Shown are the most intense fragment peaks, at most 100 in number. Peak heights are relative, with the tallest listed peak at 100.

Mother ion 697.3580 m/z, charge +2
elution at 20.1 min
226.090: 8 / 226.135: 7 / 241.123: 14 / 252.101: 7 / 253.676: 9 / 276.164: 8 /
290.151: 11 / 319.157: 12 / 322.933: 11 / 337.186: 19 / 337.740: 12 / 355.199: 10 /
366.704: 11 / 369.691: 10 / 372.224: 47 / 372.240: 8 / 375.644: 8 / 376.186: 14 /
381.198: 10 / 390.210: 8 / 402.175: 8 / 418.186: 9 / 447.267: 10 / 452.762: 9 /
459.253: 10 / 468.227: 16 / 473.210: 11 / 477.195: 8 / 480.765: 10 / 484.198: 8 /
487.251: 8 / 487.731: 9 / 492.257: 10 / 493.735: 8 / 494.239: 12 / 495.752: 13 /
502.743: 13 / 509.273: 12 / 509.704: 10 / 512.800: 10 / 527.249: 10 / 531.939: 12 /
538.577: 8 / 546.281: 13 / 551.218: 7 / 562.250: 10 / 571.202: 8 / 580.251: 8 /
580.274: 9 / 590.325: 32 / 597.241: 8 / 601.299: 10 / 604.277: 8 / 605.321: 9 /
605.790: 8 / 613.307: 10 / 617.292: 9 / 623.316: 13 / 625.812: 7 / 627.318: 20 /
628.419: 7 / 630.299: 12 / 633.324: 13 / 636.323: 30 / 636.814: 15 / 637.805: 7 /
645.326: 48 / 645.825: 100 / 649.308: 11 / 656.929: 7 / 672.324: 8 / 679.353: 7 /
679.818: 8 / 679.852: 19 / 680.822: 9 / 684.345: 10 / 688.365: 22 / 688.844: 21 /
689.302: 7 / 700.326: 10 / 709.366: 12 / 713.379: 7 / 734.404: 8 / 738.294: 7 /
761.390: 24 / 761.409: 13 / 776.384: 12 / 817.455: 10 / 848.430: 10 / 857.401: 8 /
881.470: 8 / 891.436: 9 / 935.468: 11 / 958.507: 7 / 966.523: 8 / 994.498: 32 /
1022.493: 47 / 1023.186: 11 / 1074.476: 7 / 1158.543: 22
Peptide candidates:
- [Carbamidomethyl]-RYPSSISSSPQK 25%
Measured neutral mass: 1392.701 Da
Marked peaks: y3-NH3 at 355.199; y3 at 372.224; b6++ at 381.198; y4 at 459.253; b8++ at 468.227; b9-H2O++ at 502.743; y10++ at 509.273; y5 at 546.281; b5-H2O at 630.299; y6 at 633.324; prec-H2O++ at 688.365; prec-NH3++ at 688.844; b6 at 761.390; b7 at 848.430; b8 at 935.468; a9 at 994.498; b9 at 1022.493

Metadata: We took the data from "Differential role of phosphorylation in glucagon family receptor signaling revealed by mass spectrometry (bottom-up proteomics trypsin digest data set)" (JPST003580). Origin (species): Homo sapiens. The sample: strain: FreeStyle 293-F; material: cells; treatment: biotinylated GCGR antagonist; dose: 1 µM; time: 10 min. Digestion of the proteins employed trypsin.